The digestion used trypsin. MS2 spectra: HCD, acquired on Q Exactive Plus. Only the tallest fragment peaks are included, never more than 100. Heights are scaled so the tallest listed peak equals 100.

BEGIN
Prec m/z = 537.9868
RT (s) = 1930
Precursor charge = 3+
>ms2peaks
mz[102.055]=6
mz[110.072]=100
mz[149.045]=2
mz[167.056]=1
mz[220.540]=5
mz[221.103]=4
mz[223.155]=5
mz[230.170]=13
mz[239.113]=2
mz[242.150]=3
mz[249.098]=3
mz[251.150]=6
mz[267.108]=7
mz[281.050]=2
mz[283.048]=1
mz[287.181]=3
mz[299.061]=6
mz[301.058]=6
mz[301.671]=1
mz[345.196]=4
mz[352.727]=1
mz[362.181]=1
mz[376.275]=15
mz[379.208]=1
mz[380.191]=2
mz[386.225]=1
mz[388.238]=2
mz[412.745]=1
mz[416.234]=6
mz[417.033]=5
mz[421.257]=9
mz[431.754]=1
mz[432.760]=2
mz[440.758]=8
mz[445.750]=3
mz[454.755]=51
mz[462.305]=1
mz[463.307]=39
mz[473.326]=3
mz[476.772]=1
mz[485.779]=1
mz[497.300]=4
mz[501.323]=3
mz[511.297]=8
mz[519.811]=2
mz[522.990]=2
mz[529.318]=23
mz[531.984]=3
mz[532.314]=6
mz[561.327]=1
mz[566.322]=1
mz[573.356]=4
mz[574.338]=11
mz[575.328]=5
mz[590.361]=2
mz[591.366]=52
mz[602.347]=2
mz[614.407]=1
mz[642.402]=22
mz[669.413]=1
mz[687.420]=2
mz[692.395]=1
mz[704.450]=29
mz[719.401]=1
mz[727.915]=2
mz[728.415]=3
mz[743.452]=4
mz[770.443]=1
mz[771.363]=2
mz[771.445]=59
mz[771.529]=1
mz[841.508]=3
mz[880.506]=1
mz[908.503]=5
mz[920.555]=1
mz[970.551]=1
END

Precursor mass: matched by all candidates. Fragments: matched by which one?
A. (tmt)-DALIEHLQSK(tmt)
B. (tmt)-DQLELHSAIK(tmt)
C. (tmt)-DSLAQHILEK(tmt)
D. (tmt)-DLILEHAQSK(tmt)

Chosen: A ((tmt)-DALIEHLQSK(tmt)). Ion types: b and y; matched: 18 for A, 2 for B, 2 for C and 6 for D.

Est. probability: 0.99
Labelled peaks:
ion	m/z
y1	376.275
y2	463.307
y3	591.366
y4	704.450
y4^2	352.727
y5	841.508
y5^2	421.257
y6	970.551
y6^2	485.779
b1	345.196
b2	416.234
b3	529.318
b4	642.402
b5	771.445
b6	908.503
b6^2	454.755
b7^2	511.297
b8^2	575.328
y2-H2O^2	223.155
y3-H2O	573.356
y3-NH3	574.338
y3-H2O^2	287.181
y4-NH3	687.420
y5-NH3^2	412.745
y6-H2O^2	476.772
b6-H2O^2	445.750
b8-H2O^2	566.322
a2	388.238
a3	501.323
a4	614.407
a5	743.452
a6	880.506
precursor-H2O^3	531.984
precursor-NH3^3	532.314
internal EH-CO	239.113
internal LQ	242.150
internal EH-H2O	249.098
internal HL	251.150
internal EH	267.108
internal IEH-H2O	362.181
internal HLQ	379.208
internal IEH	380.191
Imm-E	102.055
Imm-H	110.072
intact tag	230.170